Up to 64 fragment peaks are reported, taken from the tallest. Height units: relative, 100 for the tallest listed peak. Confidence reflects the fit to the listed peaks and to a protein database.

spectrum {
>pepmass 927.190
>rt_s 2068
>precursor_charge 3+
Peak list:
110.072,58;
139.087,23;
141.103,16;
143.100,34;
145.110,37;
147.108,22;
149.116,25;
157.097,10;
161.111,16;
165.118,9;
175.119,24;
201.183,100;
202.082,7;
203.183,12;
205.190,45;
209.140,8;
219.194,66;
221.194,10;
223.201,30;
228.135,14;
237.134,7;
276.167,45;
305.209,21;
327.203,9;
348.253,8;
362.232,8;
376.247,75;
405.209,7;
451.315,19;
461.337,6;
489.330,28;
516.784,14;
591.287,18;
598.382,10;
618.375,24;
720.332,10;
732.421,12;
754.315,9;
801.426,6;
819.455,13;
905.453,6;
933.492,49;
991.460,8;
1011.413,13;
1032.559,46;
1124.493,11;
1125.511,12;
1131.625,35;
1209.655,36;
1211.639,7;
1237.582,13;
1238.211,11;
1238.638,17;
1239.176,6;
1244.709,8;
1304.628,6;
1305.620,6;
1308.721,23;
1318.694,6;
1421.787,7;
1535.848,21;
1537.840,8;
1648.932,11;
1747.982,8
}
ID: (itraq8)-ALENSNVVINLVGK(itraq8)EWETR
Conf.: confident
Formula: C109[13C]14H203N33[15N]2O37
Calculated monoisotopic mass: 2778.5490 Da
From protein: NADH dehydrogenase [ubiquinone] 1 alpha subcomplex subunit 9, mitochondrial (A0A3Q1EFK6)
Organism: Acanthochromis polyacanthus
Precursor neutral mass: 2778.548 Da
Order not shown by the fragments: G13-K14
Annotation: 157.097 (internal-VG); 175.119 (y1); 202.082 (internal-NS); 228.135 (internal-IN); 276.167 (y2); 327.203 (internal-VIN); 348.253 (a1); 376.247 (b1); 405.209 (y3); 461.337 (a2); 489.330 (b2); 591.287 (y4); 618.375 (b3); 720.332 (y5); 732.421 (b4); 819.455 (b5); 933.492 (b6); 1032.559 (b7); 1131.625 (b8); 1209.655 (y7); 1244.709 (b9); 1308.721 (y8); 1421.787 (y9); 1535.848 (y10); 1648.932 (y11); 1747.982 (y12)

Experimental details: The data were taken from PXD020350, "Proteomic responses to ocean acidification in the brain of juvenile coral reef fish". Origin (species): Acanthochromis polyacanthus. Cleavage enzyme: trypsin. Which instrument? Q Exactive HF.